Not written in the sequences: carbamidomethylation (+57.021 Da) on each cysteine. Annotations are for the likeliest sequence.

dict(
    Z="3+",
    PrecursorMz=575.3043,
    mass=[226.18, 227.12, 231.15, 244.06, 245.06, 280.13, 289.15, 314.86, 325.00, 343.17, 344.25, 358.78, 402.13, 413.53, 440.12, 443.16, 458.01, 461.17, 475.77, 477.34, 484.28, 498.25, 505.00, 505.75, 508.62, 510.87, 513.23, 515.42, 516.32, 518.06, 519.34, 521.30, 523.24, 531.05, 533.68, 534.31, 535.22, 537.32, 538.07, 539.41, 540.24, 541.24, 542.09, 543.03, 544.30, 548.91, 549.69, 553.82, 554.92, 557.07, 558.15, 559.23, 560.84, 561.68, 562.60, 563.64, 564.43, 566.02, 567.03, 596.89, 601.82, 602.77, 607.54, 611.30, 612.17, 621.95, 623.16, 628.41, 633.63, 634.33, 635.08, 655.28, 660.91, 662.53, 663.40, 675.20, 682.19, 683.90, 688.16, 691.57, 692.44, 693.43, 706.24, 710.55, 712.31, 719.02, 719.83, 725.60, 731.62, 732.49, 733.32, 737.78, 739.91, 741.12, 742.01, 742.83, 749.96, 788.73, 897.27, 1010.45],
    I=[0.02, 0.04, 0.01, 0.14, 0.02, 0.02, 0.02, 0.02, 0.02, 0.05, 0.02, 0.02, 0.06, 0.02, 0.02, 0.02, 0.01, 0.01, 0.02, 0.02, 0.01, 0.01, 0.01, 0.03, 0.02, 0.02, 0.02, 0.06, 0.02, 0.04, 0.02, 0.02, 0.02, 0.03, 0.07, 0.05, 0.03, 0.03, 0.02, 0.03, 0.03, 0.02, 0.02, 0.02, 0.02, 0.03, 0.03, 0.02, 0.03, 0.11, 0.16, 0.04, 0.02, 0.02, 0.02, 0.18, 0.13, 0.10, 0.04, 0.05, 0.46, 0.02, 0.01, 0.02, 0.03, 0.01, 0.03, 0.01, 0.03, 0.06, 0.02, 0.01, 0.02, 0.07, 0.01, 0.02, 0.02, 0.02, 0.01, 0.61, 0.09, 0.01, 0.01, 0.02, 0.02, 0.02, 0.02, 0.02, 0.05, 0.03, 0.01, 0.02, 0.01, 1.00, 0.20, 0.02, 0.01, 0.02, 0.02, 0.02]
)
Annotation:
- 611.30: y5
- 477.34: y8^2+
- 691.57: y12^2+
- 741.12: y13^2+
- 244.06: b2
- 343.17: b3
- 557.07: b10^2+
Ranked matches:
* DQVDTVIQTIIDHAR 0.99
Chemical formula: C73H122N22O26
Mass error: +0.6 ppm
Intensity explained: 37%
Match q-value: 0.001
Protein match: Uncharacterized protein (KP509_38G063400, A0A8T2Q4Q4)
Protein positions: 139-153
Organism: Ceratopteris richardii
Measured neutral mass: 1722.891 Da

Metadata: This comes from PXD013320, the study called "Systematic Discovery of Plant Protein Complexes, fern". Sample origin: Ceratopteris richardii. Sample conditions: run type: fraction series; material: frond extract; extract: native extract, size exclusion chromatography. Peptides were produced with trypsin as the protease. For these measurements the instrument was Orbitrap Fusion. Fragment tolerance: 0.5 m/z.